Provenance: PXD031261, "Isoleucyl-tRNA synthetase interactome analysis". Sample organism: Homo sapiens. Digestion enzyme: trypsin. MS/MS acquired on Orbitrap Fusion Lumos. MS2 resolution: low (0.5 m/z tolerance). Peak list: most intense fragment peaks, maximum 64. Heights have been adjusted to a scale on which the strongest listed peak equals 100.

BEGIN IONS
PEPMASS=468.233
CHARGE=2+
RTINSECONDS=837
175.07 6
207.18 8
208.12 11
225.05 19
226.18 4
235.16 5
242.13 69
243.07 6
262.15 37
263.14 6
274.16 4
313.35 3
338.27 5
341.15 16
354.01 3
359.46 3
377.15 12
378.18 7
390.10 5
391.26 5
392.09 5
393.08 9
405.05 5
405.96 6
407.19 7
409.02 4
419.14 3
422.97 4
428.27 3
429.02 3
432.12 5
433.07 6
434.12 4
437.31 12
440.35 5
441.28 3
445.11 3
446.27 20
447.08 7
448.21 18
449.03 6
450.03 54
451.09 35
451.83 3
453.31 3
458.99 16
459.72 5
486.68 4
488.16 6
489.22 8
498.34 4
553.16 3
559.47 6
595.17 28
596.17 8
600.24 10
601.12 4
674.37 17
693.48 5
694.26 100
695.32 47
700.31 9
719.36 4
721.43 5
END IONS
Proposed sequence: LQVM(ox)AN(deam)SR (0.99)
Monoisotopic mass: 934.4542 Da; Bonds covered: 6 of 7; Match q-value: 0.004; Protein match: Lysine--tRNA ligase (KARS1, Q15046); Location: 154-161; Taxon: Homo sapiens
Peak assignments: 175.07 = y1; 225.05 = b2-NH3 or y4²⁺; 242.13 = b2; 262.15 = y2; 341.15 = b3; 377.15 = y3; 448.21 = y4; 449.03 = y4 isotope; 488.16 = b4; 595.17 = y5; 596.17 = y5 isotope; 674.37 = b6; 694.26 = y6; 695.32 = y6 isotope